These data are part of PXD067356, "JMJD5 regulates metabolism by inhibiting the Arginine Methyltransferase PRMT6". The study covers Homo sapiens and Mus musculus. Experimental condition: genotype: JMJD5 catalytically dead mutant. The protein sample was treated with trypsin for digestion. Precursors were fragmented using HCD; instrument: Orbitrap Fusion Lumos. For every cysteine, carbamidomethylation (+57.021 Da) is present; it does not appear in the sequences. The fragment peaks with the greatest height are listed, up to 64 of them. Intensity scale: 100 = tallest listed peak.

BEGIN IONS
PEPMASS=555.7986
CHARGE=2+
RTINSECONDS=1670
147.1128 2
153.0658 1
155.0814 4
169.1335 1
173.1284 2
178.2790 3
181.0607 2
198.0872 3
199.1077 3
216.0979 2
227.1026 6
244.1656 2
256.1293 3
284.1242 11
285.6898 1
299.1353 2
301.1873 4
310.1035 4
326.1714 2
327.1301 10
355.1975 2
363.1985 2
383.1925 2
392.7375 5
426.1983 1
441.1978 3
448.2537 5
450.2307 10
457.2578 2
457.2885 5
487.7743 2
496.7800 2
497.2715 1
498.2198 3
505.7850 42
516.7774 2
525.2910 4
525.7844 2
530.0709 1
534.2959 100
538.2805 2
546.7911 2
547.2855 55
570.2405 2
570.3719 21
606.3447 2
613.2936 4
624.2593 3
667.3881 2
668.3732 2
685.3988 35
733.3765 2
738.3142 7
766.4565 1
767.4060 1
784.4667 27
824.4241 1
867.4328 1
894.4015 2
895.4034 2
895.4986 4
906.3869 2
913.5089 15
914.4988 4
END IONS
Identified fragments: 457.2885: y4 | 570.3719: y5 | 285.6898: y5^2 | 685.3988: y6 | 784.4667: y7 | 392.7375: y7^2 | 913.5089: y8 | 457.2578: y8^2 | 505.7850: y9^2 | 198.0872: b2 | 327.1301: b3 | 426.1983: b4 | 667.3881: y6-H2O | 668.3732: y6-NH3 | 766.4565: y7-H2O | 895.4986: y8-H2O | 448.2537: y8-H2O^2 | 496.7800: y9-H2O^2 | 497.2715: y9-NH3^2 | 383.1925: b7-NH3^2 | 299.1353: a3 | 546.7911: precursor-H2O^2 | 547.2855: precursor-NH3^2 | 155.0814: internal GP | 199.1077: internal PE-CO | 227.1026: internal PE | 326.1714: internal PEV | 441.1978: internal PEVD
First choice: (+43.01)-GPEVDLKGPR
Confidence: 70%
Other contenders: something unlisted, 30%
Measured neutral mass: 1109.583 Da